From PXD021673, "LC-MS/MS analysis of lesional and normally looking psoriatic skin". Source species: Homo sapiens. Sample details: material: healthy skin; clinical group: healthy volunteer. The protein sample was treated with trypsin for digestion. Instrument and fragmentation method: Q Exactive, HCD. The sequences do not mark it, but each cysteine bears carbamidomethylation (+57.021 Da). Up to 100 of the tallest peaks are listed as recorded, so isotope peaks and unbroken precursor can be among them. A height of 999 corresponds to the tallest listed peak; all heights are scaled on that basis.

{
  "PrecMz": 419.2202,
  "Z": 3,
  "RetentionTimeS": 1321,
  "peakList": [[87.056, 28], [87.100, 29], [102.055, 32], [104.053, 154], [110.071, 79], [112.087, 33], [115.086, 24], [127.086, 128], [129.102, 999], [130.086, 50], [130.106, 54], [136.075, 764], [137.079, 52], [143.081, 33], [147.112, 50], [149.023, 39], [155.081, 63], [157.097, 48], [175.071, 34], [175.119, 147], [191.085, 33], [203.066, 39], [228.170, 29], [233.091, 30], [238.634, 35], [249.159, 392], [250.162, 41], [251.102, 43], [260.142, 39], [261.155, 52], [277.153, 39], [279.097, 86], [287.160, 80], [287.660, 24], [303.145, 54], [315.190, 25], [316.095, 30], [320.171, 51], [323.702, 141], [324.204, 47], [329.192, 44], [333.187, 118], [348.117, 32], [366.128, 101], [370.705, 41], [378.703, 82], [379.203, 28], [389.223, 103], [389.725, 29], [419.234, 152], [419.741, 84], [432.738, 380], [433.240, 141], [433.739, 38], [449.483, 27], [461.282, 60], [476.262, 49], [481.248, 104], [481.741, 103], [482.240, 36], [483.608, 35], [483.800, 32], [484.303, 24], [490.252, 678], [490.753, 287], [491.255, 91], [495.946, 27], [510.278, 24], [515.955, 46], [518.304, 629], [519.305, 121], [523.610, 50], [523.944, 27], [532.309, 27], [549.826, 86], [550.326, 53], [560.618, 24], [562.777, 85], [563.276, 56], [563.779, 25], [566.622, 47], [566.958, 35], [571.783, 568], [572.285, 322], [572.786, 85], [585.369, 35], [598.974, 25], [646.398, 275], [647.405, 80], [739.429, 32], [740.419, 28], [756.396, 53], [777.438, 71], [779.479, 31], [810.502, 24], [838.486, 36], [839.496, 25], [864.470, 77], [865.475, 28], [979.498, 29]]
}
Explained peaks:
m/z 175.119: y1
m/z 333.187: y3
m/z 461.282: y4
m/z 518.304: y5
m/z 646.398: y6
m/z 323.702: y6++
m/z 777.438: y7
m/z 389.223: y7++
m/z 864.470: y8
m/z 432.738: y8++
m/z 979.498: y9
m/z 490.252: y9++
m/z 571.783: y10++
m/z 277.153: b2
m/z 315.190: y6-NH3++
m/z 481.248: y9-H2O++
m/z 562.777: y10-H2O++
m/z 481.741: b9-H2O++
m/z 249.159: a2
m/z 175.071: DS-CO internal
m/z 203.066: DS internal
m/z 251.102: YD-CO internal
m/z 260.142: MK internal
m/z 279.097: YD internal
m/z 348.117: YDS-H2O internal
m/z 366.128: YDS internal
m/z 104.053: imm M
m/z 112.087: imm R-NH3
m/z 136.075: imm Y
m/z 137.079: imm Y iso1
m/z 250.162: a2 iso1
m/z 324.204: y6++ iso1
m/z 389.725: y7++ iso1
m/z 433.240: y8++ iso1
m/z 433.739: y8++ iso2
m/z 482.240: b9-H2O++ iso1
m/z 490.753: y9++ iso1
m/z 491.255: y9++ iso2
m/z 519.305: y5 iso1
m/z 563.276: y10-H2O++ iso1
m/z 563.779: y10-H2O++ iso2
m/z 572.285: y10++ iso1
m/z 572.786: y10++ iso2
m/z 647.405: y6 iso1
m/z 865.475: y8 iso1
Peptide candidates:
1. LYDSMKGKGTR	99%
PTMs: none
Formula: C53H90N16O17S
Mass error: -0.2 ppm
Precursor neutral mass: 1254.639 Da
Residues whose order the peaks leave open: G9-T10